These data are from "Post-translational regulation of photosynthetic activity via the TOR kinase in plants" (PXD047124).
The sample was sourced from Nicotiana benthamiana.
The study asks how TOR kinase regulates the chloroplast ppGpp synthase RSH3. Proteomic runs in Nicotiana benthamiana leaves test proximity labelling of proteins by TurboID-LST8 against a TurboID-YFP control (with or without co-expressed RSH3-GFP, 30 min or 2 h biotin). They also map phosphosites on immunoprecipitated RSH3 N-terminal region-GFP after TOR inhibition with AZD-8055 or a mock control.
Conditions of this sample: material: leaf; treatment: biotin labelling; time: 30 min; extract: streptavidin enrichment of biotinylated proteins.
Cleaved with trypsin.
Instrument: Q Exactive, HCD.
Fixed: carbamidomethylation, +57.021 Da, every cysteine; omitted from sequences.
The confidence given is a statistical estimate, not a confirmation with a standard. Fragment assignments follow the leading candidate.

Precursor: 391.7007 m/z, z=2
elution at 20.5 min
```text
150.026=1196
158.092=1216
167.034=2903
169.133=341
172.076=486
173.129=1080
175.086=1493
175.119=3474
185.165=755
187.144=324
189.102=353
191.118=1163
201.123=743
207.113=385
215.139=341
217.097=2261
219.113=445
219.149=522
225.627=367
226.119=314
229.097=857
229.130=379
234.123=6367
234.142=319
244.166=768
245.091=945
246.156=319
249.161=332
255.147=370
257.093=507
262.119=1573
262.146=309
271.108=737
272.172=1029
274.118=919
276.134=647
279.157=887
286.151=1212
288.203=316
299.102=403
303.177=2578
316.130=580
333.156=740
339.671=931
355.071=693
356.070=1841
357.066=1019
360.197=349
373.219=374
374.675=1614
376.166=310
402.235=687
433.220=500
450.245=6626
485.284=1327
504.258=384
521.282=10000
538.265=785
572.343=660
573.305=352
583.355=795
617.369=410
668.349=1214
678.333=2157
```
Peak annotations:
* 158.092 = y1-NH3
* 175.119 = y1
* 191.118 = int FA-CO
* 219.113 = int FA
* 225.627 = y4²⁺
* 229.130 = y2-NH3
* 234.123 = a2
* 245.091 = b2-NH3
* 246.156 = y2
* 262.119 = b2
* 276.134 = int AFG
* 286.151 = y3-NH3
* 303.177 = y3
* 316.130 = b3-NH3
* 333.156 = b3
* 433.220 = y4-NH3
* 450.245 = y4
* 504.258 = y5-NH3
* 521.282 = y5
* 668.349 = y6
Assignment: NFAFGAR
Confidence in the match: confident, 99%
Elemental formula: C36H51N11O9
Monoisotopic mass: 781.3871 Da
Error: -0.4 ppm
Share of listed intensity explained: 53%
Cleavages seen: 6 of 6
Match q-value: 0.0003
Neutral mass: 781.387 Da